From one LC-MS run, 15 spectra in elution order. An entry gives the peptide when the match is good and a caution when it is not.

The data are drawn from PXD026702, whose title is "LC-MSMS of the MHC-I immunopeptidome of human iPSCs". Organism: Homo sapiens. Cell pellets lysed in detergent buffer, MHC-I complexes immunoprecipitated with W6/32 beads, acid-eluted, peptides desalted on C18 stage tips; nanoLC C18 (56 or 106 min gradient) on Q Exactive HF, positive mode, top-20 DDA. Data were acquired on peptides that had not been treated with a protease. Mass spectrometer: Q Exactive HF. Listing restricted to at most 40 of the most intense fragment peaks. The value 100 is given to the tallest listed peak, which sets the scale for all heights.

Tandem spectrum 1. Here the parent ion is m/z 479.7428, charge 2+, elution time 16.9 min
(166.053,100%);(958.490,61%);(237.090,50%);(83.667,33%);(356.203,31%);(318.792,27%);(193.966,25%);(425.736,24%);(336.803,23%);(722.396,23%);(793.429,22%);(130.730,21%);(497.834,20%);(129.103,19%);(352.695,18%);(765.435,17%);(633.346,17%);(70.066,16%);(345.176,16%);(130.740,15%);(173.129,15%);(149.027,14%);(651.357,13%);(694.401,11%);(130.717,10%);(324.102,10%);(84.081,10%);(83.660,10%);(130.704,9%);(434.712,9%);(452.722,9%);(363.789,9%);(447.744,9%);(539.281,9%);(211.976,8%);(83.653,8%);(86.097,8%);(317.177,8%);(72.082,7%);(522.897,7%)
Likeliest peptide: RQAPPTAAM[Oxidation] [99%]
Modified residues: oxidation on M9
Order not fixed by the main ion series: R1-A3, P4-T6
Peak identities: 70.066 [immonium P] | 166.053 [y1] | 237.090 [y2] | 317.177 [b6-H2O 2+] | 345.176 [y4-CH4SO] | 352.695 [b7-H2O 2+] | 356.203 [b3] | 447.744 [p-CH4SO 2+] | 539.281 [y6-CH4SO] | 633.346 [b6-H2O] | 651.357 [b6] | 694.401 [a7] | 722.396 [b7] | 765.435 [a8] | 793.429 [b8]

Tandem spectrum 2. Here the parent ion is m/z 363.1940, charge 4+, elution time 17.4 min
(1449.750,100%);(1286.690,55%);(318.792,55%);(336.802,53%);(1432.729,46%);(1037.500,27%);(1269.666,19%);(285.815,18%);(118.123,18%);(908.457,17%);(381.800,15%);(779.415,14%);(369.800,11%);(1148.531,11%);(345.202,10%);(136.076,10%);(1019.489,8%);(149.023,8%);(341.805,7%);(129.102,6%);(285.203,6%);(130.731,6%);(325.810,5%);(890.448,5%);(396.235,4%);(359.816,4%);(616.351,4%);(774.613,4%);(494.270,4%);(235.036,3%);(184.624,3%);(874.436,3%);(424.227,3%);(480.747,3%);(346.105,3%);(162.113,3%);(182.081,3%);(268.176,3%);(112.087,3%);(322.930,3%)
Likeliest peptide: RKQEEERGRVY [99%]
Modified residues: none
Order not fixed by the main ion series: R1-K2, E6-R7, G8-V10
Peak identities: 112.087 [immonium R-NH3] | 136.076 [immonium Y] | 182.081 [y1] | 268.176 [b2-NH3] | 285.203 [b2] | 396.235 [b3-NH3] | 494.270 [y4] | 779.415 [y6] | 890.448 [y7-H2O] | 908.457 [y7] | 1019.489 [y8-H2O] | 1037.500 [y8] | 1148.531 [y9-NH3] | 1449.750 [p]

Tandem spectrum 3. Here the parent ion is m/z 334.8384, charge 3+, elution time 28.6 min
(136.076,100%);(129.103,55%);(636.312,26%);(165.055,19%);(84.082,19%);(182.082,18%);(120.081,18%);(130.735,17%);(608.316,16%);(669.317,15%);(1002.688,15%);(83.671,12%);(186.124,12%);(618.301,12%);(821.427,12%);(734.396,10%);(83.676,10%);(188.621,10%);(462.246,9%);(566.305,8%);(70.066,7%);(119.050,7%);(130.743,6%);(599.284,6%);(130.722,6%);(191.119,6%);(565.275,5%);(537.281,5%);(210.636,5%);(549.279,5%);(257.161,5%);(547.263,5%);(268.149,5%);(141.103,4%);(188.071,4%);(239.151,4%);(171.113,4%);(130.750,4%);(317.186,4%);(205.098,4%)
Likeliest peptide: GKAFSRSSY [99%]
Modified residues: none
Order not fixed by the main ion series: G1-K2, S5-S7
Peak identities: 84.082 [immonium K-NH3] | 120.081 [immonium F] | 136.076 [immonium Y] | 182.082 [y1] | 186.124 [b2] | 239.151 [b3-H2O] | 257.161 [b3] | 462.246 [internal AFSR] | 599.284 [y5] | 734.396 [b7] | 821.427 [b8]

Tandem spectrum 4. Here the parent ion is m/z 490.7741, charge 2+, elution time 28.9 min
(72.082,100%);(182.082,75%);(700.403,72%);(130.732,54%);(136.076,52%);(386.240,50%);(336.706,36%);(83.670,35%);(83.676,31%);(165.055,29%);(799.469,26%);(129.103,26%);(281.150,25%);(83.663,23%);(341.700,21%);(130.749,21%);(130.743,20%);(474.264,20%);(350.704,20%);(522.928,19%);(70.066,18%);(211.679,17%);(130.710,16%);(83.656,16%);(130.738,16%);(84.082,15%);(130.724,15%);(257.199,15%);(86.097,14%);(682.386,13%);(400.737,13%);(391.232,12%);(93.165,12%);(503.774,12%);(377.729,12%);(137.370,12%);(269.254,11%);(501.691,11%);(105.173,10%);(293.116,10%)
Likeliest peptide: KKEGGTVVY [98%]
Modified residues: none
Order not fixed by the main ion series: G4-V7
Peak identities: 72.082 [immonium V] | 84.082 [immonium K-NH3] | 136.076 [immonium Y] | 182.082 [y1] | 257.199 [b2] | 281.150 [y2] | 341.700 [b7-H2O 2+] | 350.704 [b7 2+] | 386.240 [b3] | 391.232 [b8-H2O 2+] | 682.386 [b7-H2O] | 700.403 [b7] | 799.469 [b8]

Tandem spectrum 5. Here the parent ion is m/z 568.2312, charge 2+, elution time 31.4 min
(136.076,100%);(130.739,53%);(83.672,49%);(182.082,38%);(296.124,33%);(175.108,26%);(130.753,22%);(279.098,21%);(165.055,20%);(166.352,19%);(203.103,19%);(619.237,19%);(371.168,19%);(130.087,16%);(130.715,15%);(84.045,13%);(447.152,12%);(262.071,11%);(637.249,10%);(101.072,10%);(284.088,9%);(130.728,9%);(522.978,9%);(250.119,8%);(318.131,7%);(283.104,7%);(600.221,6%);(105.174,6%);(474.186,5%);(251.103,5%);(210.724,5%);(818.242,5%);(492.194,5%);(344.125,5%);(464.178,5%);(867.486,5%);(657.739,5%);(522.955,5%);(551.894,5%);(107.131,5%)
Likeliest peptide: TTDSSYGQNY [99%]
Modified residues: none
Order not fixed by the main ion series: Y6-Q8
Peak identities: 84.045 [immonium Q-NH3] | 101.072 [immonium Q] | 136.076 [immonium Y] | 175.108 [a2] | 182.082 [y1] | 203.103 [b2] | 251.103 [internal SY] | 279.098 [y2-NH3] | 296.124 [y2] | 318.131 [b3] | 464.178 [y4-NH3] | 474.186 [b5-H2O] | 492.194 [b5] | 637.249 [b6-H2O]

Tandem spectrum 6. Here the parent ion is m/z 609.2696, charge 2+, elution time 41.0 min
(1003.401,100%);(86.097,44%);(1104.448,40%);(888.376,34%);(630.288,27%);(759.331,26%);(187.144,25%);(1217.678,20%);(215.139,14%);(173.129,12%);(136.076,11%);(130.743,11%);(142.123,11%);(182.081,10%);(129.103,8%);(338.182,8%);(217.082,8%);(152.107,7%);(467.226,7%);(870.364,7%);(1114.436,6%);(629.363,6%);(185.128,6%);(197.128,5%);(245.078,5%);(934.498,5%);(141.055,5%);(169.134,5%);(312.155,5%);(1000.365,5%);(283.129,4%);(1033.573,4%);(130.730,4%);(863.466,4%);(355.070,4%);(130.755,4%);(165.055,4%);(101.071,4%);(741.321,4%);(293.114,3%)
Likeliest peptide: LTDEEYERY [99%]
Modified residues: none
Order not fixed by the main ion series: none
Peak identities: 86.097 [immonium L/I] | 136.076 [immonium Y] | 182.081 [y1] | 187.144 [a2] | 197.128 [b2-H2O] | 215.139 [b2] | 217.082 [internal TD] | 245.078 [internal DE] | 293.114 [internal EY] | 312.155 [b3-H2O] | 338.182 [y2] | 467.226 [y3] | 630.288 [y4] | 741.321 [y5-H2O] | 759.331 [y5] | 870.364 [y6-H2O] | 888.376 [y6] | 1003.401 [y7] | 1104.448 [y8]

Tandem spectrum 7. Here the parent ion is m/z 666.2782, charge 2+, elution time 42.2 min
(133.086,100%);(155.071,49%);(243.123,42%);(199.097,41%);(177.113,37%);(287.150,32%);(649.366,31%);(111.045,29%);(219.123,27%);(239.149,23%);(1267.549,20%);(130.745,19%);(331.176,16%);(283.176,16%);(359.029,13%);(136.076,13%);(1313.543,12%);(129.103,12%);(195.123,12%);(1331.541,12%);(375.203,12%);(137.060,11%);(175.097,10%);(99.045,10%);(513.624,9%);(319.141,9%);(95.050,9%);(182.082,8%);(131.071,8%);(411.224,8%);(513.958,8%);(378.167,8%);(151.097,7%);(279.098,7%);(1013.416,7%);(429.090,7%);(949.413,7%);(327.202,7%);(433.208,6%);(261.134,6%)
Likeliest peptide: HSDHEFLM[Oxidation]HY [60%]
Peak identities: 136.076 [immonium Y] | 182.082 [y1] | 319.141 [y2] | 949.413 [b8-CH4SO] | 1013.416 [b8] | 1331.541 [p]

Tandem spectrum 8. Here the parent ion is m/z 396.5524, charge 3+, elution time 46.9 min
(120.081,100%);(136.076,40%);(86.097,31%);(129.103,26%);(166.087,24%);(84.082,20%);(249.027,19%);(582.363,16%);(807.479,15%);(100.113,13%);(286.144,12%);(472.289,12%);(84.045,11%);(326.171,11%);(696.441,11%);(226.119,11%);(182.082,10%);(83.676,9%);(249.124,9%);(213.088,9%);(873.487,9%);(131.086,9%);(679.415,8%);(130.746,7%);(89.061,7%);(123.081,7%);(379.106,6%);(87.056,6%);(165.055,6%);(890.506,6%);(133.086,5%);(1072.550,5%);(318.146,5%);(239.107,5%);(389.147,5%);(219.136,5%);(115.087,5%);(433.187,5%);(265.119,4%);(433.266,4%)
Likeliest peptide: KKPDLPQTNF [99%]
Modified residues: none
Order not fixed by the main ion series: P3-L5, T8-N9
Peak identities: 84.045 [immonium Q-NH3] | 84.082 [immonium K-NH3] | 86.097 [immonium L/I] | 87.056 [immonium N] | 120.081 [immonium F] | 129.103 [b2 2+] | 166.087 [y1] | 213.088 [internal PD] | 226.119 [internal PQ] | 326.171 [internal PDL] | 582.363 [b5] | 679.415 [b6] | 807.479 [b7] | 890.506 [b8-H2O]

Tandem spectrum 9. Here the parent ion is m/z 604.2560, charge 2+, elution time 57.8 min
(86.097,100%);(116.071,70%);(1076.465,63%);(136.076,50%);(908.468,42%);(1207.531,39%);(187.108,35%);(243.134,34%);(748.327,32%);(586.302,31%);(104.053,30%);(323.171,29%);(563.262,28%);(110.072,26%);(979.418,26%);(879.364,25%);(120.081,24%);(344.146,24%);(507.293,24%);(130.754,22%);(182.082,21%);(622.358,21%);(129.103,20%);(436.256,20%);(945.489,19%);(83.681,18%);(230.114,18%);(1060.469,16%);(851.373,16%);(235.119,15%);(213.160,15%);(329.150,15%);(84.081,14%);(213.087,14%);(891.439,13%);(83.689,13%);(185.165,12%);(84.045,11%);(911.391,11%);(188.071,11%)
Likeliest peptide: MPDEATPHYF [90%]
Modified residues: none
Order not fixed by the main ion series: D3-T6, P7-H8, Y9-F10
Peak identities: 84.045 [immonium E-H2O] | 104.053 [immonium M] | 110.072 [immonium H] | 120.081 [immonium F] | 136.076 [immonium Y] | 329.150 [y2] | 563.262 [y4] | 851.373 [a8] | 879.364 [b8] | 979.418 [y8] | 1076.465 [y9]

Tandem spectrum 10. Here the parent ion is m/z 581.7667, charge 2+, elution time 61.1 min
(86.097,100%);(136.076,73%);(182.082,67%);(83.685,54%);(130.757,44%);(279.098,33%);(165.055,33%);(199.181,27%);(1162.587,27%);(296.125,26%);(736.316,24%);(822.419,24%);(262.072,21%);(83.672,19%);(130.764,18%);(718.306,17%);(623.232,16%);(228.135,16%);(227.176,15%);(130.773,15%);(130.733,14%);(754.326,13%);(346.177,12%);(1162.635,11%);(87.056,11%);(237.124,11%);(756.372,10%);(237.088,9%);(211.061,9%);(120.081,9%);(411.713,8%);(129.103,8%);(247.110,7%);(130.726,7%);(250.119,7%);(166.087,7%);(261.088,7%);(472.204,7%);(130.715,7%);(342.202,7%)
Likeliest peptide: YTDSSSILNY [90%]
Modified residues: none
Order not fixed by the main ion series: Y1-I7
Peak identities: 86.097 [immonium L/I] | 87.056 [immonium N] | 136.076 [immonium Y] | 182.082 [y1] | 199.181 [internal IL-CO] | 227.176 [internal IL] | 228.135 [internal LN] | 237.124 [a2] | 247.110 [b2-H2O] | 279.098 [y2-NH3] | 296.125 [y2] | 623.232 [b6-H2O] | 736.316 [b7-H2O] | 754.326 [b7]

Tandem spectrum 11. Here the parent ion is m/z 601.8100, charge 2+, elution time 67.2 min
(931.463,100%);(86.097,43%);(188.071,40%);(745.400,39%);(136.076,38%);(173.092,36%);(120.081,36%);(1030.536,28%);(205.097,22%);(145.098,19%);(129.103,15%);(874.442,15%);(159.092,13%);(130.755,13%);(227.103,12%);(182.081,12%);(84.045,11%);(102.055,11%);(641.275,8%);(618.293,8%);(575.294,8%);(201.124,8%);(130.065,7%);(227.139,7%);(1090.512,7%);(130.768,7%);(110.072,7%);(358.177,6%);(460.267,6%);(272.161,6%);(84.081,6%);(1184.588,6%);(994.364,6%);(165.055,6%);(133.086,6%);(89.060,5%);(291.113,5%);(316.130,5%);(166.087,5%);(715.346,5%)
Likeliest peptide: TAVGEGLDRVW [99%]
Modified residues: none
Order not fixed by the main ion series: T1-A2, G6-L7, R9-V10
Peak identities: 84.045 [immonium E-H2O] | 86.097 [immonium L/I] | 102.055 [immonium E] | 145.098 [a2] | 159.092 [immonium W] | 173.092 [b2] | 205.097 [y1] | 272.161 [b3] | 460.267 [y3] | 575.294 [y4] | 745.400 [y6] | 874.442 [y7] | 931.463 [y8] | 1030.536 [y9]

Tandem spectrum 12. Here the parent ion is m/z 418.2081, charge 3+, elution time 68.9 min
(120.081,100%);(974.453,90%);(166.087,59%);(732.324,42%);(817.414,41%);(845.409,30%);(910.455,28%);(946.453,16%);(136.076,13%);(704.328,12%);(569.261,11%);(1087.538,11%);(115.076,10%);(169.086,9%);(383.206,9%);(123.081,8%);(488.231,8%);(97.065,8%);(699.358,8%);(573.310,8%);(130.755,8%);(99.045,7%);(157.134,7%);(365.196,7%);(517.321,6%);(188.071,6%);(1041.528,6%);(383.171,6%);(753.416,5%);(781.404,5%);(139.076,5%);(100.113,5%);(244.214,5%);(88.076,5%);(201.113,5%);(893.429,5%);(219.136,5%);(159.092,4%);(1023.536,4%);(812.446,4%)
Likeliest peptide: M[Oxidation]QHRYIELF [95%]
Modified residues: oxidation on M1
Order not fixed by the main ion series: M1-R4
Peak identities: 120.081 [immonium F] | 136.076 [immonium Y] | 166.087 [y1] | 569.261 [b4] | 704.328 [a5] | 732.324 [b5] | 817.414 [a6] | 845.409 [b6] | 910.455 [b7-CH4SO] | 946.453 [a7] | 974.453 [b7] | 1023.536 [b8-CH4SO] | 1087.538 [b8]

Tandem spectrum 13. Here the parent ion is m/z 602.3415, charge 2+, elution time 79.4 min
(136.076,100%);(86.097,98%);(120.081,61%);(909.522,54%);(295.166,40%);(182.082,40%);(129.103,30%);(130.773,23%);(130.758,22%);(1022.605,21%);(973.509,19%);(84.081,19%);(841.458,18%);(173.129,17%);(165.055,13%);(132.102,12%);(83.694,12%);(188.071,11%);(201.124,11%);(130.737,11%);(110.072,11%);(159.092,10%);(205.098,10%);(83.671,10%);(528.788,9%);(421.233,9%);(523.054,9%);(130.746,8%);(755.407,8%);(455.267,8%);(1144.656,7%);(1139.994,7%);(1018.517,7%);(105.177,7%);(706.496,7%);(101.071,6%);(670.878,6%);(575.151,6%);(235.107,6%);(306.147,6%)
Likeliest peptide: KKSFLFSALY [60%]
Peak identities: 84.081 [immonium K-NH3] | 86.097 [immonium L/I] | 120.081 [immonium F] | 136.076 [immonium Y] | 182.082 [y1] | 235.107 [internal SF] | 295.166 [y2] | 306.147 [internal FSA] | 455.267 [b8 2+] | 909.522 [b8] | 1022.605 [b9]

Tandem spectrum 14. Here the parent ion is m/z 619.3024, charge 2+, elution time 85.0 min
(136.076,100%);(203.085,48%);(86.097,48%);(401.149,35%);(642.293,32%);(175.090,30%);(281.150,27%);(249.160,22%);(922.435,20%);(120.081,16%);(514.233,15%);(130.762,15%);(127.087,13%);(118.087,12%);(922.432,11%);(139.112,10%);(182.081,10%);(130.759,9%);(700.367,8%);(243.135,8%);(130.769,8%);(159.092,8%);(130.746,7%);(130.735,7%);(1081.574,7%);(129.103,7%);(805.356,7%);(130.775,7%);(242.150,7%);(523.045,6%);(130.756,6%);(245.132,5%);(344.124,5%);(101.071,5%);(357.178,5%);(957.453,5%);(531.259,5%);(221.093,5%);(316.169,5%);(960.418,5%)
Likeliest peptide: AMLPGMDLQYV [90%]
Modified residues: none
Order not fixed by the main ion series: A1-M2, P4-Q9
Peak identities: 86.097 [immonium L/I] | 101.071 [immonium Q] | 118.087 [y1] | 136.076 [immonium Y] | 175.090 [a2] | 203.085 [b2] | 242.150 [internal LQ] | 245.132 [internal ML] | 281.150 [y2] | 316.169 [b3] | 357.178 [internal DLQ] | 401.149 [internal PGMD] | 514.233 [internal PGMDL] | 642.293 [internal PGMDLQ] | 922.435 [y8] | 957.453 [b9]

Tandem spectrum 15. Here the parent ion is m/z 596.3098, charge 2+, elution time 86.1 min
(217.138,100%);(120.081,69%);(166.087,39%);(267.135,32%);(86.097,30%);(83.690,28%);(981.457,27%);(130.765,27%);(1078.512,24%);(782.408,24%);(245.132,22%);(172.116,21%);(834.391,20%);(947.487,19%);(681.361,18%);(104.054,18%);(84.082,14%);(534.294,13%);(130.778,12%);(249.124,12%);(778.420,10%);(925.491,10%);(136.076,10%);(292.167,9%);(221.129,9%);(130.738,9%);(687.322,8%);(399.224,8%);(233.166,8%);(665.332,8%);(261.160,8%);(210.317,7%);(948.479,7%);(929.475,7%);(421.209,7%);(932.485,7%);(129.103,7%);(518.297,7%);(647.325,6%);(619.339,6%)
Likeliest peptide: LMYSIGIFFT [99%]
Modified residues: none
Order not fixed by the main ion series: L1-M2, Y3-G6, F9-T10
Peak identities: 86.097 [immonium L/I] | 104.054 [immonium M] | 120.081 [immonium F] | 136.076 [immonium Y] | 217.138 [a2] | 233.166 [internal IF-CO] | 245.132 [b2] | 249.124 [y2-H2O] | 261.160 [internal IF] | 267.135 [y2] | 421.209 [internal YSIG] | 647.325 [b6-H2O] | 665.332 [b6] | 778.420 [b7] | 925.491 [b8] | 929.475 [y8-H2O] | 947.487 [y8]